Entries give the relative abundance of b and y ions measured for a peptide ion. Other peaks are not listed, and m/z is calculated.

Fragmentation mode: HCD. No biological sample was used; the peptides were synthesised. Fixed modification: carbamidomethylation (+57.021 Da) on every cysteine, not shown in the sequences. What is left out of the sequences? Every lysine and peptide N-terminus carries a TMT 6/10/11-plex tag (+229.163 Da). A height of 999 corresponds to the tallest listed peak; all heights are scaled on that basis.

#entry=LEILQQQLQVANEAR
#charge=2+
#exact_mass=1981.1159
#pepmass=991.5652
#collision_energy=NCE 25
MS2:
(472.297 999) b2
(698.465 929) b4
(585.381 899) b3
(246.156 699) y2
(343.254 669) b1
(560.279 669) y5
(826.524 669) b5
(1397.750 629) y12
(1284.666 609) y11
(1156.607 599) y10
(954.582 500) b6
(1028.548 440) y9
(787.406 430) y7
(175.119 400) y1
(1082.641 400) b7
(1195.725 400) b8
(900.490 380) y8
(1422.852 360) b10
(1510.834 350) y13
(489.242 330) y4
(659.347 330) y6
(1323.783 310) b9
(1639.876 280) y14
(1493.889 230) b11
(1736.974 220) b13
(375.199 110) y3
(1808.011 110) b14

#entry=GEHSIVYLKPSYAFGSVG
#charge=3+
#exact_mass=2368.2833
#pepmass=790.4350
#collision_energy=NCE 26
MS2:
(743.445 999) b9 2+
(426.742 170) b6 2+
(508.274 120) b7 2+
(884.415 110) y9
(377.208 100) b5 2+
(952.538 90) b13 2+
(175.108 60) y2
(320.666 50) b4 2+
(564.816 50) b8 2+
(466.230 40) y5
(917.019 40) b12 2+
(1098.099 40) b16 2+
(753.409 30) b5
(791.971 30) b10 2+
(852.478 30) b6
(1026.072 30) b14 2+
(1054.583 30) b15 2+
(640.325 20) b4
(759.414 20) y12 2+
(835.488 20) b11 2+
(1241.673 20) y10
(262.140 10) y3
(319.161 10) y4
(416.234 10) b2
(537.267 10) y6
(553.293 10) b3
(1015.541 10) b7

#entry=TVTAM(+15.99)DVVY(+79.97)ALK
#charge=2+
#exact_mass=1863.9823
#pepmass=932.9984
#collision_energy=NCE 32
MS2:
(376.276 999) y1
(430.286 609) b2
(331.218 440) b1
(531.334 360) b3
(1001.563 350) y6
(602.371 310) b4
(864.433 300) b6
(560.397 280) y3
(803.427 260) y4
(902.495 260) y5
(489.360 240) y2
(1116.590 130) y7
(963.502 120) b7
(749.406 90) b5
(1062.570 90) b8
(1435.711 90) y10
(1263.626 50) y8
(1334.663 50) y9
(1376.637 50) b10
(1489.721 50) b11
(1305.600 40) b9
(1534.779 20) y11
(767.893 10) y11 2+

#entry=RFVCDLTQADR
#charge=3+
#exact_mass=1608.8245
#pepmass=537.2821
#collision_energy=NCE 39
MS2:
(454.237 999) b5 2+
(175.119 689) y1
(590.289 320) y5
(703.373 240) y6
(489.242 190) y4
(718.364 170) b10 2+
(561.302 150) b7 2+
(510.779 130) b6 2+
(625.332 130) b8 2+
(361.183 120) y3
(193.639 90) b1 2+
(818.400 80) y7
(907.466 80) b5
(396.723 60) b4 2+
(290.146 50) y2
(386.271 50) b1
(267.173 40) b2 2+
(660.850 40) b9 2+
(978.431 40) y8
(316.708 30) b3 2+
(533.340 30) b2
(295.648 20) y5 2+
(632.408 20) b3
(792.439 10) b4
(1121.598 10) b7

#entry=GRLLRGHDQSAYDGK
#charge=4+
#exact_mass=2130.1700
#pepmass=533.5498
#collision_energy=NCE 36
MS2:
(378.895 999) b8 3+
(548.324 909) y3
(433.297 869) y2
(711.387 639) y4
(474.271 569) b11 3+
(450.591 490) b10 3+
(710.902 350) b11 2+
(566.967 320) b13 3+
(567.838 300) b8 2+
(421.581 270) b9 3+
(376.276 240) y1
(528.625 170) b12 3+
(782.425 120) y5
(675.384 110) b10 2+
(792.434 50) b12 2+

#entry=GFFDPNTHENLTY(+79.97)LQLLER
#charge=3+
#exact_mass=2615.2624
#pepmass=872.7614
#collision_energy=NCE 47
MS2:
(696.355 999) b4
(175.119 320) y1
(434.260 290) b2
(287.192 180) b1
(581.328 180) b3
(907.451 90) b6
(304.162 70) y2
(417.246 70) y3
(658.388 60) y5
(530.330 50) y4
(771.472 30) y6
(1008.499 30) b7
(637.804 20) b9 2+
(793.408 20) b5
(1115.550 20) y8
(573.282 10) b8 2+
(694.825 10) b10 2+

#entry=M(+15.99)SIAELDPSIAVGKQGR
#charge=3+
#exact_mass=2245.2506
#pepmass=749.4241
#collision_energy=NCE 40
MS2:
(621.380 999) y10 2+
(1241.753 140) y10
(944.584 130) y7
(774.478 120) y5
(873.547 80) y6
(175.119 70) y1
(777.401 70) b5
(472.796 50) y7 2+
(437.277 40) y6 2+
(529.338 40) y8 2+
(572.854 40) y9 2+
(577.322 40) b3
(648.359 40) b4
(1005.512 40) b7
(1057.668 40) y8
(1144.700 40) y9
(360.199 30) y3
(377.206 30) b1
(387.743 30) y5 2+
(464.238 30) b2
(717.457 30) y4
(232.140 20) y2
(835.475 20) y14 2+
(890.485 20) b6
(892.017 20) y15 2+
(1356.780 20) y11
(735.435 10) y12 2+
(935.533 10) y16 2+

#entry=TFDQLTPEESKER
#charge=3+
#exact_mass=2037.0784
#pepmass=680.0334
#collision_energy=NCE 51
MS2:
(593.313 999) b3
(331.218 350) b1
(175.119 310) y1
(721.372 240) b4
(478.286 230) b2
(304.162 40) y2
(1103.589 40) y7
(748.451 30) y4
(834.456 20) b5
(877.494 20) y5
(374.729 10) y4 2+
(552.298 10) y7 2+

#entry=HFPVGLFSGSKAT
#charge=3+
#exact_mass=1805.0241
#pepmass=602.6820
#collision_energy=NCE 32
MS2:
(384.224 999) b5 2+
(514.298 669) b2
(779.446 609) y6
(440.766 529) b6 2+
(692.414 470) y5
(767.440 430) b5
(880.524 360) b6
(926.514 230) y7
(355.713 200) b4 2+
(635.393 160) y4
(306.179 150) b3 2+
(367.229 140) b1
(710.419 130) b4
(548.814 120) y9 2+
(548.361 110) y3
(257.652 80) b2 2+
(1096.620 70) y9
(390.227 50) y6 2+
(463.761 50) y7 2+
(557.816 50) b8 2+
(1027.593 50) b7
(808.472 30) b11 2+
(120.066 20) y1
(191.103 20) y2
(586.327 20) b9 2+
(346.711 10) y5 2+
(611.350 10) b3